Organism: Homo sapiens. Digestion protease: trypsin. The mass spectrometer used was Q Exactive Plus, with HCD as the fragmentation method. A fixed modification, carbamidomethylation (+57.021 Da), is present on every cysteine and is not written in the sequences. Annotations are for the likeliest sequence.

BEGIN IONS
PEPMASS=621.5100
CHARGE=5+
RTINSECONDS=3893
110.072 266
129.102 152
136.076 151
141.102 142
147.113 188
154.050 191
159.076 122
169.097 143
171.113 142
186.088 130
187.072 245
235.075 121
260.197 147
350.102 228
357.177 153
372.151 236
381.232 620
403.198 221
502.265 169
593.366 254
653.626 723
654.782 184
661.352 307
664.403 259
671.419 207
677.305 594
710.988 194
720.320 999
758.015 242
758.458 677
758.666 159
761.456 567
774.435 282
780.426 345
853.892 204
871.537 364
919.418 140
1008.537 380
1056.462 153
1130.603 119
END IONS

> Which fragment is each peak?
147.113 -> y1; 260.197 -> y2; 593.366 -> y5; 664.403 -> y6; 761.456 -> y7; 381.232 -> y7(2+); 919.418 -> b7; 654.782 -> b10(2+); 853.892 -> b14(2+); 653.626 -> b16(3+); 677.305 -> b17(3+); 720.320 -> b18(3+); 758.015 -> b19(3+); 129.102 -> y1-H2O; 141.102 -> internal AP-CO; 159.076 -> internal DA-CO; 169.097 -> internal AP; 171.113 -> internal IG; 187.072 -> internal DA; 403.198 -> internal APAY; 502.265 -> internal PAYAV; 110.072 -> imm H; 136.076 -> imm Y

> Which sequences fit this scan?
FRDEELEHHDIGLDHDAELAPAYAVLK
Match confidence: 99%
Also possible: none found

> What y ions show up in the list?
y1, y2, y5, y6 and y7.